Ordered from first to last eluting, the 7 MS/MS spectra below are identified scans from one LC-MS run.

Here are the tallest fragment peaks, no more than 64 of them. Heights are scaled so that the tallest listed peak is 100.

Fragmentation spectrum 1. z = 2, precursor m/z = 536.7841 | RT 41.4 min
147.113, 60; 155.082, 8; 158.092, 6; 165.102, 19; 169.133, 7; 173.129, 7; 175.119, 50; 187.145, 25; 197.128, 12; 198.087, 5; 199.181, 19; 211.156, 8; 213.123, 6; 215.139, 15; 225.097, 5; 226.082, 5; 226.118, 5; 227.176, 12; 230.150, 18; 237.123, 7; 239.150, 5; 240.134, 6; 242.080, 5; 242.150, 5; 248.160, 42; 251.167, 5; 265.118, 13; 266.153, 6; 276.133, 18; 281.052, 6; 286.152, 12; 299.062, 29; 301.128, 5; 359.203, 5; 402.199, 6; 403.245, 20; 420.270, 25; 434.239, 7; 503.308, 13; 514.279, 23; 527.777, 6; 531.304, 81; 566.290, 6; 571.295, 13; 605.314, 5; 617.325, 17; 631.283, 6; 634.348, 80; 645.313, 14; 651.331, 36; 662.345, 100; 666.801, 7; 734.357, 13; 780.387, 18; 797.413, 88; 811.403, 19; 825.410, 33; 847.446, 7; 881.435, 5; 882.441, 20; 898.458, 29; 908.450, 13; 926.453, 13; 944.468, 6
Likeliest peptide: RVFQMYTK (very high, 99%)
PTMs: none | Chemical formula: C49H77N13O12S | Bond coverage: 5 of 7
Assignments:
147.113, 60 y1+; 155.082, 8 unknown; 158.092, 6 unknown; 165.102, 19 unknown; 169.133, 7 unknown; 173.129, 7 unknown; 175.119, 50 unknown; 187.145, 25 unknown; 197.128, 12 unknown; 198.087, 5 unknown; 199.181, 19 unknown; 211.156, 8 unknown; 213.123, 6 unknown; 215.139, 15 unknown; 225.097, 5 unknown; 226.082, 5 unknown; 226.118, 5 unknown; 227.176, 12 unknown; 230.150, 18 y2-H2O+; 237.123, 7 unknown; 239.150, 5 b2-NH3+; 240.134, 6 unknown; 242.080, 5 unknown; 242.150, 5 unknown; 248.160, 42 y2+; 251.167, 5 unknown; 265.118, 13 unknown; 266.153, 6 b4++; 276.133, 18 unknown; 281.052, 6 unknown; 286.152, 12 unknown; 299.062, 29 unknown; 301.128, 5 unknown; 359.203, 5 unknown; 402.199, 6 unknown; 403.245, 20 b3+; 420.270, 25 unknown; 434.239, 7 unknown; 503.308, 13 a4+; 514.279, 23 b4-NH3+; 527.777, 6 prec-H2O++; 531.304, 81 b4+; 566.290, 6 unknown; 571.295, 13 unknown; 605.314, 5 unknown; 617.325, 17 unknown; 631.283, 6 unknown; 634.348, 80 a5+; 645.313, 14 b5-NH3+; 651.331, 36 unknown; 662.345, 100 b5+; 666.801, 7 unknown; 734.357, 13 unknown; 780.387, 18 unknown; 797.413, 88 a6+; 811.403, 19 unknown; 825.410, 33 b6+; 847.446, 7 unknown; 881.435, 5 unknown; 882.441, 20 unknown; 898.458, 29 a7+; 908.450, 13 b7-H2O+; 926.453, 13 b7+; 944.468, 6 unknown

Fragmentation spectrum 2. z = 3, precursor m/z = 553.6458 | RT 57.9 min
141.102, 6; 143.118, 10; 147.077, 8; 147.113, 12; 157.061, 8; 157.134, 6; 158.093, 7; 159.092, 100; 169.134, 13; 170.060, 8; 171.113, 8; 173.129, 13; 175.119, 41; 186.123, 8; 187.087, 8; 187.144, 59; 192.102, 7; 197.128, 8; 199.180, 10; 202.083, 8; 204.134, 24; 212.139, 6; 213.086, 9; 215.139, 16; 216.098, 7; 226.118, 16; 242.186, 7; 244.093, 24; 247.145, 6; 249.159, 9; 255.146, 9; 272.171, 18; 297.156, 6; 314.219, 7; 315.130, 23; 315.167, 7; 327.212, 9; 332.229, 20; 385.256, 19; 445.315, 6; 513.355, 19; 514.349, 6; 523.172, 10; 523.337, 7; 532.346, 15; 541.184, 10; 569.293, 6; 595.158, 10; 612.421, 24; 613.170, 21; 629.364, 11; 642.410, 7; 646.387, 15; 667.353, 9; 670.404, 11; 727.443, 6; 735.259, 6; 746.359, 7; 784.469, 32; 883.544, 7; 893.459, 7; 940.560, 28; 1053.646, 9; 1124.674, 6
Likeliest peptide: YKNEALGVGDVKLPR (very high, 99%)
PTMs: none | Chemical formula: C74H123N21O22 | Bond coverage: 11 of 14
Assignments:
141.102, 6 unknown; 143.118, 10 unknown; 147.077, 8 unknown; 147.113, 12 unknown; 157.061, 8 unknown; 157.134, 6 unknown; 158.093, 7 y1-NH3+; 159.092, 100 unknown; 169.134, 13 unknown; 170.060, 8 unknown; 171.113, 8 unknown; 173.129, 13 unknown; 175.119, 41 y1+; 186.123, 8 unknown; 187.087, 8 unknown; 187.144, 59 unknown; 192.102, 7 unknown; 197.128, 8 unknown; 199.180, 10 unknown; 202.083, 8 unknown; 204.134, 24 unknown; 212.139, 6 unknown; 213.086, 9 unknown; 215.139, 16 unknown; 216.098, 7 unknown; 226.118, 16 unknown; 242.186, 7 unknown; 244.093, 24 unknown; 247.145, 6 unknown; 249.159, 9 unknown; 255.146, 9 y2-NH3+; 272.171, 18 y2+; 297.156, 6 unknown; 314.219, 7 unknown; 315.130, 23 int. NEA; 315.167, 7 unknown; 327.212, 9 unknown; 332.229, 20 unknown; 385.256, 19 y3+; 445.315, 6 unknown; 513.355, 19 y4+; 514.349, 6 unknown; 523.172, 10 unknown; 523.337, 7 unknown; 532.346, 15 unknown; 541.184, 10 unknown; 569.293, 6 unknown; 595.158, 10 unknown; 612.421, 24 y5+; 613.170, 21 unknown; 629.364, 11 unknown; 642.410, 7 unknown; 646.387, 15 unknown; 667.353, 9 unknown; 670.404, 11 unknown; 727.443, 6 y6+; 735.259, 6 unknown; 746.359, 7 unknown; 784.469, 32 y7+; 883.544, 7 y8+; 893.459, 7 unknown; 940.560, 28 y9+; 1053.646, 9 y10+; 1124.674, 6 y11+
Apparently also in the isolation window: LGRPVFPSAEQFRR (3+, m/z 553.98): 171.113 = b2+ | 327.212 = b3+ | 523.337 = b5+ | 670.404 = b6+ | 893.459 = y7+

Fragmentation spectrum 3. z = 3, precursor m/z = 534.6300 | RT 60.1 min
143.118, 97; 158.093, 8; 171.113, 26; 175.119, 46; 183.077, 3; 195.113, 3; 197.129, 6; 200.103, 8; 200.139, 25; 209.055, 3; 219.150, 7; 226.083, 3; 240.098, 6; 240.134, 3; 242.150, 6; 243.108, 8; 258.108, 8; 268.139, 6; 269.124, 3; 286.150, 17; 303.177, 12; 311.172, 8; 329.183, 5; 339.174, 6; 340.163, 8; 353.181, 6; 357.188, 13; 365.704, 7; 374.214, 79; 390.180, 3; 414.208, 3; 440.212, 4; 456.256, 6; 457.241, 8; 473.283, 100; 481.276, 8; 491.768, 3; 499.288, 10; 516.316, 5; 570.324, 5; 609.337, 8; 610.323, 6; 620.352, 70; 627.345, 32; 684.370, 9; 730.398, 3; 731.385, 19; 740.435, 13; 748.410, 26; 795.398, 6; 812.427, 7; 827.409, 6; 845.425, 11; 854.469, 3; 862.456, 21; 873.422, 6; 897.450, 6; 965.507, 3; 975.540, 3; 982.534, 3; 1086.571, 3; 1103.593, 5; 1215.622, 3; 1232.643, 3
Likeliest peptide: GIAKEQINQFVAQR (very high, 99%)
PTMs: none | Chemical formula: C70H116N22O21 | Bond coverage: 12 of 13
Assignments:
143.118, 97 a2+; 158.093, 8 y1-NH3+; 171.113, 26 b2+; 175.119, 46 y1+; 183.077, 3 unknown; 195.113, 3 unknown; 197.129, 6 unknown; 200.103, 8 int. AQ; 200.139, 25 int. AK; 209.055, 3 unknown; 219.150, 7 unknown; 226.083, 3 unknown; 240.098, 6 int. EQ-H2O; 240.134, 3 unknown; 242.150, 6 b3+; 243.108, 8 int. NQ; 258.108, 8 int. EQ; 268.139, 6 unknown; 269.124, 3 unknown; 286.150, 17 y2-NH3+; 303.177, 12 y2+; 311.172, 8 int. AKE-H2O; 329.183, 5 int. AKE; 339.174, 6 unknown; 340.163, 8 unknown; 353.181, 6 unknown; 357.188, 13 y3-NH3+; 365.704, 7 unknown; 374.214, 79 y3+; 390.180, 3 int. NQF; 414.208, 3 unknown; 440.212, 4 unknown; 456.256, 6 y4-NH3+; 457.241, 8 int. AKEQ; 473.283, 100 y4+; 481.276, 8 b5-H2O+; 491.768, 3 b9++; 499.288, 10 b5+; 516.316, 5 unknown; 570.324, 5 unknown; 609.337, 8 b6-H2O+; 610.323, 6 b6-NH3+; 620.352, 70 y5+; 627.345, 32 b6+; 684.370, 9 unknown; 730.398, 3 unknown; 731.385, 19 y6-NH3+; 740.435, 13 b7+; 748.410, 26 y6+; 795.398, 6 unknown; 812.427, 7 unknown; 827.409, 6 unknown; 845.425, 11 y7-NH3+; 854.469, 3 b8+; 862.456, 21 y7+; 873.422, 6 unknown; 897.450, 6 unknown; 965.507, 3 b9-NH3+; 975.540, 3 y8+; 982.534, 3 b9+; 1086.571, 3 y9-NH3+; 1103.593, 5 y9+; 1215.622, 3 y10-NH3+; 1232.643, 3 y10+

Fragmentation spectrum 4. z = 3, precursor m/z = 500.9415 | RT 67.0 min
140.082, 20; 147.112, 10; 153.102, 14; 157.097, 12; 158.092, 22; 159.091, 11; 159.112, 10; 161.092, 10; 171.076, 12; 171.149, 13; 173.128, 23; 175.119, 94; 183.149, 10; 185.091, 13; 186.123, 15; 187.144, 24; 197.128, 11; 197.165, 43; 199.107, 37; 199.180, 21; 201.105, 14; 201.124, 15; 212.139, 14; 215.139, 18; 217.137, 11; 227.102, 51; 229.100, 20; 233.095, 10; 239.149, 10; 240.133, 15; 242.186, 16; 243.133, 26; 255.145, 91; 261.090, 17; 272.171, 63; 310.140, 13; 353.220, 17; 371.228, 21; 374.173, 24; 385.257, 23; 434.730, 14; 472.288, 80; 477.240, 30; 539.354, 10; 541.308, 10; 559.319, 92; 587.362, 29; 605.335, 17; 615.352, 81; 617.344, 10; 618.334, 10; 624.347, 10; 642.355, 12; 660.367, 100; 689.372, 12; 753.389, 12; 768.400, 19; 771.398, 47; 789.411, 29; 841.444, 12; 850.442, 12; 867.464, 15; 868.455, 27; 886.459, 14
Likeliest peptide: KLEMLPETSSLPR (very high, 99%)
PTMs: none | Chemical formula: C65H113N17O21S | Bond coverage: 10 of 12
Assignments:
140.082, 20 unknown; 147.112, 10 unknown; 153.102, 14 unknown; 157.097, 12 unknown; 158.092, 22 y1-NH3+; 159.091, 11 unknown; 159.112, 10 unknown; 161.092, 10 unknown; 171.076, 12 unknown; 171.149, 13 unknown; 173.128, 23 int. SL-CO; 175.119, 94 y1+; 183.149, 10 unknown; 185.091, 13 unknown; 186.123, 15 unknown; 187.144, 24 unknown; 197.128, 11 unknown; 197.165, 43 unknown; 199.107, 37 int. PE-CO; 199.180, 21 unknown; 201.105, 14 unknown; 201.124, 15 int. SL; 212.139, 14 unknown; 215.139, 18 int. LE-CO; 217.137, 11 unknown; 227.102, 51 int. PE; 229.100, 20 unknown; 233.095, 10 int. EM-CO; 239.149, 10 unknown; 240.133, 15 unknown; 242.186, 16 b2+; 243.133, 26 int. LE; 255.145, 91 y2-NH3+; 261.090, 17 int. EM; 272.171, 63 y2+; 310.140, 13 unknown; 353.220, 17 b3-H2O+; 371.228, 21 b3+; 374.173, 24 int. LEM; 385.257, 23 y3+; 434.730, 14 y8-H2O++; 472.288, 80 y4+; 477.240, 30 unknown; 539.354, 10 unknown; 541.308, 10 y5-H2O+; 559.319, 92 y5+; 587.362, 29 a5+; 605.335, 17 unknown; 615.352, 81 b5+; 617.344, 10 unknown; 618.334, 10 unknown; 624.347, 10 unknown; 642.355, 12 y6-H2O+; 660.367, 100 y6+; 689.372, 12 unknown; 753.389, 12 unknown; 768.400, 19 unknown; 771.398, 47 y7-H2O+; 789.411, 29 y7+; 841.444, 12 b7+; 850.442, 12 unknown; 867.464, 15 unknown; 868.455, 27 y8-H2O+; 886.459, 14 y8+
Apparently also in the isolation window: VVQGKEPAHLM(ox)SLFGGKPMIVYKGGTSR (6+, m/z 501.44): 477.240 = y5+ | 605.335 = y6+ | 768.400 = y7+ | 867.464 = y8+

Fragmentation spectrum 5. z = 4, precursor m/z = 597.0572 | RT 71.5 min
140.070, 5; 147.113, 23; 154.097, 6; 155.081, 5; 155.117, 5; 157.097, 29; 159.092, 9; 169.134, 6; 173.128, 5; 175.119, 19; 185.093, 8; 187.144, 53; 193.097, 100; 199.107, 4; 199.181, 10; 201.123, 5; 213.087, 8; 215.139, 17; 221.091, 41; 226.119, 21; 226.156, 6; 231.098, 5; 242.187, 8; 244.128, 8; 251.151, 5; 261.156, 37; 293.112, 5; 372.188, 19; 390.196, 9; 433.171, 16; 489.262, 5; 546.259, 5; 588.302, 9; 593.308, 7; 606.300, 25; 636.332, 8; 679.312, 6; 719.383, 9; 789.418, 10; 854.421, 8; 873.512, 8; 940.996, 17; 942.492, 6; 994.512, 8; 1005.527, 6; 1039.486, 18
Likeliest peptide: GVGYETILKEQKGQSMFVENK (high, 90%)
PTMs: none | Chemical formula: C105H169N27O34S | Bond coverage: 8 of 20
Assignments:
140.070, 5 unknown; 147.113, 23 y1+; 154.097, 6 unknown; 155.081, 5 unknown; 155.117, 5 unknown; 157.097, 29 b2+; 159.092, 9 unknown; 169.134, 6 unknown; 173.128, 5 unknown; 175.119, 19 unknown; 185.093, 8 unknown; 187.144, 53 unknown; 193.097, 100 unknown; 199.107, 4 unknown; 199.181, 10 unknown; 201.123, 5 unknown; 213.087, 8 unknown; 215.139, 17 unknown; 221.091, 41 unknown; 226.119, 21 unknown; 226.156, 6 unknown; 231.098, 5 unknown; 242.187, 8 unknown; 244.128, 8 y2-NH3+; 251.151, 5 unknown; 261.156, 37 y2+; 293.112, 5 unknown; 372.188, 19 y3-H2O+; 390.196, 9 y3+; 433.171, 16 unknown; 489.262, 5 y4+; 546.259, 5 unknown; 588.302, 9 unknown; 593.308, 7 unknown; 606.300, 25 unknown; 636.332, 8 y5+; 679.312, 6 unknown; 719.383, 9 unknown; 789.418, 10 unknown; 854.421, 8 y7+; 873.512, 8 unknown; 940.996, 17 unknown; 942.492, 6 unknown; 994.512, 8 unknown; 1005.527, 6 unknown; 1039.486, 18 y9+

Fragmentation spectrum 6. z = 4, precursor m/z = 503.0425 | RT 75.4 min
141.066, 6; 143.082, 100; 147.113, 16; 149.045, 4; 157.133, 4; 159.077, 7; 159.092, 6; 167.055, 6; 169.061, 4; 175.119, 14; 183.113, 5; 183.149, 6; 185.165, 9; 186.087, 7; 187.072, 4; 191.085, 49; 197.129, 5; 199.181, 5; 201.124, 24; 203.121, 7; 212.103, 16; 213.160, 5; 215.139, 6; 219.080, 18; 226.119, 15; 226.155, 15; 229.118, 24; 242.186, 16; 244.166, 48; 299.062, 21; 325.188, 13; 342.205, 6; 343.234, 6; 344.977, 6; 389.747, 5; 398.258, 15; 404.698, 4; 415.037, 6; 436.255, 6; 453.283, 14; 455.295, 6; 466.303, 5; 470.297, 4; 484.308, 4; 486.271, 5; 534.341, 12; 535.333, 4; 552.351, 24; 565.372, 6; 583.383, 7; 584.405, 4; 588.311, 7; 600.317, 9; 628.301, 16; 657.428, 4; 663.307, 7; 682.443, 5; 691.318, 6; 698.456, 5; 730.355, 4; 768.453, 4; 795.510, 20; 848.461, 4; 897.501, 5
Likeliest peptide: SMVELKIVEGQPNLKVPK (high, 90%)
PTMs: none | Chemical formula: C90H157N23O26S | Bond coverage: 6 of 17
Assignments:
141.066, 6 unknown; 143.082, 100 unknown; 147.113, 16 y1+; 149.045, 4 unknown; 157.133, 4 unknown; 159.077, 7 unknown; 159.092, 6 unknown; 167.055, 6 unknown; 169.061, 4 unknown; 175.119, 14 unknown; 183.113, 5 unknown; 183.149, 6 unknown; 185.165, 9 unknown; 186.087, 7 unknown; 187.072, 4 unknown; 191.085, 49 a2+; 197.129, 5 unknown; 199.181, 5 unknown; 201.124, 24 unknown; 203.121, 7 unknown; 212.103, 16 unknown; 213.160, 5 unknown; 215.139, 6 unknown; 219.080, 18 b2+; 226.119, 15 unknown; 226.155, 15 y2-H2O+; 229.118, 24 unknown; 242.186, 16 unknown; 244.166, 48 y2+; 299.062, 21 unknown; 325.188, 13 int. PNL; 342.205, 6 int. VEL; 343.234, 6 y3+; 344.977, 6 unknown; 389.747, 5 y7-NH3++; 398.258, 15 y7++; 404.698, 4 unknown; 415.037, 6 unknown; 436.255, 6 unknown; 453.283, 14 int. PNLK; 455.295, 6 int. NLKV; 466.303, 5 unknown; 470.297, 4 int. VELK; 484.308, 4 unknown; 486.271, 5 unknown; 534.341, 12 unknown; 535.333, 4 unknown; 552.351, 24 int. PNLKV; 565.372, 6 unknown; 583.383, 7 unknown; 584.405, 4 unknown; 588.311, 7 unknown; 600.317, 9 unknown; 628.301, 16 unknown; 657.428, 4 unknown; 663.307, 7 unknown; 682.443, 5 unknown; 691.318, 6 unknown; 698.456, 5 y6+; 730.355, 4 unknown; 768.453, 4 unknown; 795.510, 20 y7+; 848.461, 4 unknown; 897.501, 5 unknown

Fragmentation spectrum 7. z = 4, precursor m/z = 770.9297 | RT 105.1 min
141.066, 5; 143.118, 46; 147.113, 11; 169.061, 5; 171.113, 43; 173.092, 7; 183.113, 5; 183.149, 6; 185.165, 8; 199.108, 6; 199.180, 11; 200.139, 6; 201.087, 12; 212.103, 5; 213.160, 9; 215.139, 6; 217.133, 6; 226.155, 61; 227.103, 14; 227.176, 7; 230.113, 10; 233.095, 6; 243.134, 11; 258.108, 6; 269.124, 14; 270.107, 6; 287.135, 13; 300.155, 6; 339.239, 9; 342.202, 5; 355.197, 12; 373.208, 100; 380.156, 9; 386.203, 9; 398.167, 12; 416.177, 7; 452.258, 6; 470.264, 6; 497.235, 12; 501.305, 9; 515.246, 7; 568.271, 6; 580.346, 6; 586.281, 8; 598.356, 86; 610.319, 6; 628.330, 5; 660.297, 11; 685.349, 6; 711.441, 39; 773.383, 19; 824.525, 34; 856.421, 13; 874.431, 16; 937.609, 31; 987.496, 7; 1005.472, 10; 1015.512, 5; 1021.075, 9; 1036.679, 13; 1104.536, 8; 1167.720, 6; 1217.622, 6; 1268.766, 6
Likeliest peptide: VAEGTQVIELPFKGDDITMVLILPKPEK (very high, 99%)
PTMs: none | Chemical formula: C141H234N32O42S | Bond coverage: 15 of 27
Assignments:
141.066, 5 unknown; 143.118, 46 a2+; 147.113, 11 y1+; 169.061, 5 unknown; 171.113, 43 b2+; 173.092, 7 int. AE-CO; 183.113, 5 unknown; 183.149, 6 unknown; 185.165, 8 int. VI-CO; 199.108, 6 int. PE-CO; 199.180, 11 int. LI-CO; 200.139, 6 unknown; 201.087, 12 int. AE; 212.103, 5 int. TQ-H2O; 213.160, 9 int. VI; 215.139, 6 int. IT; 217.133, 6 unknown; 226.155, 61 int. PK; 227.103, 14 int. PE; 227.176, 7 int. LI; 230.113, 10 int. TQ; 233.095, 6 int. TM; 243.134, 11 int. IE; 258.108, 6 int. AEG; 269.124, 14 int. GTQ-H2O; 270.107, 6 unknown; 287.135, 13 int. GTQ; 300.155, 6 b3+; 339.239, 9 int. LPK; 342.202, 5 int. VIE; 355.197, 12 y3-H2O+; 373.208, 100 y3+; 380.156, 9 unknown; 386.203, 9 int. GTQV; 398.167, 12 unknown; 416.177, 7 int. EGTQ; 452.258, 6 unknown; 470.264, 6 int. QVIE; 497.235, 12 unknown; 501.305, 9 y4+; 515.246, 7 unknown; 568.271, 6 b6-H2O+; 580.346, 6 y5-H2O+; 586.281, 8 b6+; 598.356, 86 y5+; 610.319, 6 unknown; 628.330, 5 unknown; 660.297, 11 int. PFKGDD; 685.349, 6 b7+; 711.441, 39 y6+; 773.383, 19 unknown; 824.525, 34 y7+; 856.421, 13 unknown; 874.431, 16 unknown; 937.609, 31 y8+; 987.496, 7 unknown; 1005.472, 10 unknown; 1015.512, 5 unknown; 1021.075, 9 y18++; 1036.679, 13 y9+; 1104.536, 8 unknown; 1167.720, 6 y10+; 1217.622, 6 unknown; 1268.766, 6 y11+

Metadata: The sample material stems from Equus caballus. Proteins were digested with trypsin. Fragmentation used: HCD.